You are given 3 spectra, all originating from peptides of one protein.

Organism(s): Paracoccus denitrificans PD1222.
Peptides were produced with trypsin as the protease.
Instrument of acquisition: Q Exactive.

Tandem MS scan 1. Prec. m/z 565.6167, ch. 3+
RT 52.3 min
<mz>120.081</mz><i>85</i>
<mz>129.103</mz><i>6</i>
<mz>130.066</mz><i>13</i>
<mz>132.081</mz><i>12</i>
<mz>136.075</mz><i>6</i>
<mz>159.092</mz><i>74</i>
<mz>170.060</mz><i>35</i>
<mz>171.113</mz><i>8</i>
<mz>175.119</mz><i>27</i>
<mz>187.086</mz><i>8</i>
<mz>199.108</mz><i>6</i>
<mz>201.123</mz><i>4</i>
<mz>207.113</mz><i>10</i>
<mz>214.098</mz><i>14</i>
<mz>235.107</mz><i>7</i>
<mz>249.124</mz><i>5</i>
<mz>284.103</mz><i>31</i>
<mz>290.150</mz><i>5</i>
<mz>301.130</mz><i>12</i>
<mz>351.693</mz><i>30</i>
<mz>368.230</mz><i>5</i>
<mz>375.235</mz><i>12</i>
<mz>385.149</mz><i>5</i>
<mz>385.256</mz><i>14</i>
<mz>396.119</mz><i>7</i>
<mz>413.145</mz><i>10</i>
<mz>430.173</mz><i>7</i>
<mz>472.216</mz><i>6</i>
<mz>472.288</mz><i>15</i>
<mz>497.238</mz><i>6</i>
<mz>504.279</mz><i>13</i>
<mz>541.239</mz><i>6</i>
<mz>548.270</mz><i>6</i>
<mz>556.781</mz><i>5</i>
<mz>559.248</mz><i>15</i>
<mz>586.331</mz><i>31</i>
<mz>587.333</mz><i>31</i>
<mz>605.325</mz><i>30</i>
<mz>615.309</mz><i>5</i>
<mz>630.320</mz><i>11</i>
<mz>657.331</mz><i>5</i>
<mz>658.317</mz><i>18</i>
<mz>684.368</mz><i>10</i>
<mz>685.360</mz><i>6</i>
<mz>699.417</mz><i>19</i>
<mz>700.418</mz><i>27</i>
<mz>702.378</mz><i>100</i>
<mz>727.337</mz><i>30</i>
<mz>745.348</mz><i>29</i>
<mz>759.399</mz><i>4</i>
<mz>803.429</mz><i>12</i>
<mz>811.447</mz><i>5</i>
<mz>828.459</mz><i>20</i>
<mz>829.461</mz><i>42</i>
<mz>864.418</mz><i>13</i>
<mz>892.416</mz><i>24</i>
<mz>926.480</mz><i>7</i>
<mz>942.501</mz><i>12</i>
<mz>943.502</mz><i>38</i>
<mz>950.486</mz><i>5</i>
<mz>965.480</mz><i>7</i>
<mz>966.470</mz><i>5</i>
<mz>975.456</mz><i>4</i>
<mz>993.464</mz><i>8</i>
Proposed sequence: DRAESVSFTPTELSR (very strong)
Peak labels:
- imm(F), 120.081
- TP-CO internal, 171.113
- y1, 175.119
- TP internal, 199.108
- LS internal, 201.123
- SF-CO internal, 207.113
- SF internal, 235.107
- FT internal, 249.124
- y6++, 351.693
- y3, 375.235
- b4, 472.216
- b9++, 497.238
- y4, 504.279
- b5-H2O, 541.239
- b5, 559.248
- y5, 605.325
- a6, 630.320
- b6, 658.317
- y6-H2O, 684.368
- y6, 702.378
- b7-H2O, 727.337
- b7, 745.348
- y7, 803.429
- a8, 864.418
- b8, 892.416
- y8, 950.486
- b9-H2O, 975.456
- b9, 993.464
Probably mixed in: WNELNSPLR (2+, m/z 564.79): b2 301.130, y3 385.256, b3 430.173, y4 472.288, y5 586.331, y6 699.417, y7 828.459, y8 942.501

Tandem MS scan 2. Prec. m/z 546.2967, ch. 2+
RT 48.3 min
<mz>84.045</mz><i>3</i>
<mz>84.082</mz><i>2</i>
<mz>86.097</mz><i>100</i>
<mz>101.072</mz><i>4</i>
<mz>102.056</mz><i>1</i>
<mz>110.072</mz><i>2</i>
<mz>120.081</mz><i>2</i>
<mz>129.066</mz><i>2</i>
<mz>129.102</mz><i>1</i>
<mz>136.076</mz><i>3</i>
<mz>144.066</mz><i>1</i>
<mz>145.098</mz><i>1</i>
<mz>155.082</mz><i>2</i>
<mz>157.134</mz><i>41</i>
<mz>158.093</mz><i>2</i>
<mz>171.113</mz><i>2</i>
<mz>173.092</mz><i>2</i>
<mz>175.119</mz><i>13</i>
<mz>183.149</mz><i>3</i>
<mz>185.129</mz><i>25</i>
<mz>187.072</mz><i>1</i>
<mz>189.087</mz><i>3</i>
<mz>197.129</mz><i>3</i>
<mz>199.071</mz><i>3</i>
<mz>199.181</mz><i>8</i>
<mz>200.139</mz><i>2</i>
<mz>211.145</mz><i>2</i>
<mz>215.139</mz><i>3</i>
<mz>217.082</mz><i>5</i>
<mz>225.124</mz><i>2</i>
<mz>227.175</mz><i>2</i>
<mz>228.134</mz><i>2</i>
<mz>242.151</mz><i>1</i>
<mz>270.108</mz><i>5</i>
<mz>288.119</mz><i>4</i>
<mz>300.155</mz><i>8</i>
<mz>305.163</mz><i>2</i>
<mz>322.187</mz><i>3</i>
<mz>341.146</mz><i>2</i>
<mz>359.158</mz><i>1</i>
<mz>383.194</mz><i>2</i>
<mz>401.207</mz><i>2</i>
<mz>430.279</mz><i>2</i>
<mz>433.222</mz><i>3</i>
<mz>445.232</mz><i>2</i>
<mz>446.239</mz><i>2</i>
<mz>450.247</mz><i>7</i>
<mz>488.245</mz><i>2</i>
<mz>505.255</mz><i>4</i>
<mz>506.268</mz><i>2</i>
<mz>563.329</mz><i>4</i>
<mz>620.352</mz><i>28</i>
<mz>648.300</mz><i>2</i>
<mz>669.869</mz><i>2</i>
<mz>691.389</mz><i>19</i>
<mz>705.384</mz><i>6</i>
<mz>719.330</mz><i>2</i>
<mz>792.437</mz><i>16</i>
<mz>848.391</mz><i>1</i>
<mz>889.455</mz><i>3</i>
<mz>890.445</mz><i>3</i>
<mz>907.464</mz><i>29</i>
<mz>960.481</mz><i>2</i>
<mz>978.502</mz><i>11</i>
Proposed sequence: LADTAGIQFR (very strong)
Peak labels:
- imm(Q-NH3), 84.045
- imm(L/I), 86.097
- imm(Q), 101.072
- imm(F), 120.081
- AG internal, 129.066
- TA-CO internal, 145.098
- TA-H2O internal, 155.082
- a2, 157.134
- y1-NH3, 158.093
- GI internal, 171.113
- TA internal, 173.092
- y1, 175.119
- b2, 185.129
- AD internal, 187.072
- DT-CO internal, 189.087
- DT-H2O internal, 199.071
- DT internal, 217.082
- IQ internal, 242.151
- ADT-H2O internal, 270.108
- ADT internal, 288.119
- b3, 300.155
- y2-NH3, 305.163
- y2, 322.187
- ADTA internal, 359.158
- b4-H2O, 383.194
- b4, 401.207
- y3-NH3, 433.222
- y8-H2O++, 445.232
- GIQF internal, 446.239
- y3, 450.247
- y4, 563.329
- y5, 620.352
- y6, 691.389
- y7, 792.437
- y8-H2O, 889.455
- y8-NH3, 890.445
- y8, 907.464
- y9, 978.502

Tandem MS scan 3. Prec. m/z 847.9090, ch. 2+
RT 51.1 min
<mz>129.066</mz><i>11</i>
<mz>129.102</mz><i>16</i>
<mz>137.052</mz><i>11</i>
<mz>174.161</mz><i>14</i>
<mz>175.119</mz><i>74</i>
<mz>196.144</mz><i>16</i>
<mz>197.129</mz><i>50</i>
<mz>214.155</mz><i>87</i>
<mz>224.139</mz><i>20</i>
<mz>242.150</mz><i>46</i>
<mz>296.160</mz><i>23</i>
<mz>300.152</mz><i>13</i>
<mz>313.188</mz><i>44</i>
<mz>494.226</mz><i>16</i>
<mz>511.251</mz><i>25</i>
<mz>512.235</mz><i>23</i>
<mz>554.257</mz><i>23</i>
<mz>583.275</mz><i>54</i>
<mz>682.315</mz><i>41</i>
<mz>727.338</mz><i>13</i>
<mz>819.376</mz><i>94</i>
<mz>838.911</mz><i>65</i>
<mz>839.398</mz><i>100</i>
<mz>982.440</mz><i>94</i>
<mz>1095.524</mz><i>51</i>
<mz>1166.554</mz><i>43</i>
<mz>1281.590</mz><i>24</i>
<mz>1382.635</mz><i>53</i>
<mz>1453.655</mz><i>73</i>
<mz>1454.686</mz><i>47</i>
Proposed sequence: QLATDALYHQYTDR (very strong)
Peak labels:
- y1, 175.119
- a2, 214.155
- b2-H2O, 224.139
- b2, 242.150
- b3-NH3, 296.160
- b3, 313.188
- b5-H2O, 511.251
- b5-NH3, 512.235
- y4, 554.257
- b6-NH3, 583.275
- y5, 682.315
- y12++, 727.338
- y6, 819.376
- p-H2O++, 838.911
- p-NH3++, 839.398
- y7, 982.440
- y8, 1095.524
- y9, 1166.554
- y10, 1281.590
- y11, 1382.635

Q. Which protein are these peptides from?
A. tRNA uridine 5-carboxymethylaminomethyl modification enzyme MnmG (mnmG, A1AXX7).

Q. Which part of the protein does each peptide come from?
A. LADTAGIQFR (70-79), DRAESVSFTPTELSR (474-488), QLATDALYHQYTDR (533-546).

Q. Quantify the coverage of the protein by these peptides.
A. 39 of 619 residues; coverage 6%.